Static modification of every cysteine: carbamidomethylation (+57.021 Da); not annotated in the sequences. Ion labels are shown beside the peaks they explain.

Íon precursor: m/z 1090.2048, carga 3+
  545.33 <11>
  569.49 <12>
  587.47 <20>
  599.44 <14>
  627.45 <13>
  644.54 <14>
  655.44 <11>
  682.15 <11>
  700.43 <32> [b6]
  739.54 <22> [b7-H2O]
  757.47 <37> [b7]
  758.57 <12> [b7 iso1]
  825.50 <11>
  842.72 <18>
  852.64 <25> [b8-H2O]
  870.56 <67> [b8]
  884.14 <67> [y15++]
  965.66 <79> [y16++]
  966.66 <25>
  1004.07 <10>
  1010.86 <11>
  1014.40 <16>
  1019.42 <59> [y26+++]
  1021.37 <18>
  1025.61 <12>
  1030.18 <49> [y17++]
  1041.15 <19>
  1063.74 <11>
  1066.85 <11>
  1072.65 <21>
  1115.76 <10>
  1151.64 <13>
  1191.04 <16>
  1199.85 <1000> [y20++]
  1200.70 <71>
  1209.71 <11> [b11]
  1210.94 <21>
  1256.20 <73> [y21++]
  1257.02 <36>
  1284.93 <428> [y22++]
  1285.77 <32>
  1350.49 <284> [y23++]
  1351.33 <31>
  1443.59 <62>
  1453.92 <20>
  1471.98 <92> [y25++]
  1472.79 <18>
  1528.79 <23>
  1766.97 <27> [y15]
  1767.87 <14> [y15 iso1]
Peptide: VLIGWMGLPEIEYPTDNEGWAHCLTIPR at M+1
P(correct): 0.80
Also possible: VLIGWMGLPEIEYPTDN(deam)EGWAHCLTIPR - 0.05; something else - 0.15
The 1 Da shift has two readings: isotope or deamidation.
Protein match: Sucrose-6-phosphate hydrolase (scrB, A0A0H3K9M9); Protein positions: 298-325

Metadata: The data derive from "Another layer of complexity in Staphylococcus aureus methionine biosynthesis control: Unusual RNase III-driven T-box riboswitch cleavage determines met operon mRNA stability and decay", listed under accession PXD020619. Sampled organism(s): Staphylococcus aureus subsp. aureus str. Newman. enzyme=trypsin. Fragmentation was done with CID. MS2 resolution: low (0.5 m/z tolerance).